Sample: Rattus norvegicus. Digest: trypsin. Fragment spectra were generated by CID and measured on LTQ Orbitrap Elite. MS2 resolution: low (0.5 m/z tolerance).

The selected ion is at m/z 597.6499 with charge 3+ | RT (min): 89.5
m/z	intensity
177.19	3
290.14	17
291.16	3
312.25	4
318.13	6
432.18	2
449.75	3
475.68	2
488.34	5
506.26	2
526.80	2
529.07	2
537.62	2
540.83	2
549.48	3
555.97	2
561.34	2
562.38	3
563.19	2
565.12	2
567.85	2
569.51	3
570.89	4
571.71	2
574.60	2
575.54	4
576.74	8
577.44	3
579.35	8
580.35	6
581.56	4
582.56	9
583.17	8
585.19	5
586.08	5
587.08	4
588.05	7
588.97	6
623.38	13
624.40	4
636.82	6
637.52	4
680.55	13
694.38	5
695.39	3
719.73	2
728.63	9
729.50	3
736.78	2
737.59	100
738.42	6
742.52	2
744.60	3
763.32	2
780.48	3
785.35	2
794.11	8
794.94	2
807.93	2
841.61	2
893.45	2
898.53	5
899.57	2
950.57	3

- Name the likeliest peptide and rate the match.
  [+57.0215]-FLNSGGFIGFAPTIHR
Posterior probability: 85%
Alternatives: something unlisted (confidence 15%)

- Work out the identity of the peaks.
  737.59 [y14^2+] | 290.14 [a2] | 623.38 [y5] | 680.55 [y13^2+] | 728.63 [y14-H2O^2+] | 794.11 [y15^2+] | 636.82 [y12^2+] | 318.13 [b2] | 694.38 [y6] | 898.53 [y8] | 449.75 [y8^2+] | 780.48 [b7] | 950.57 [b9] | 177.19 [a1] | 899.57 [y8 13C] | 432.18 [b3] | 841.61 [y7] | 893.45 [b8]

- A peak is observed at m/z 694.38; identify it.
  It is y6 at m/z 694.38: the last 6 residues (APTIHR), charge 1+.

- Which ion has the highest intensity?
  m/z 737.59 is identified as y14^2+, representing the last 14 residues (NSGGFIGFAPTIHR), charge 2+.

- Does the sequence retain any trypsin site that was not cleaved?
  No missed sites.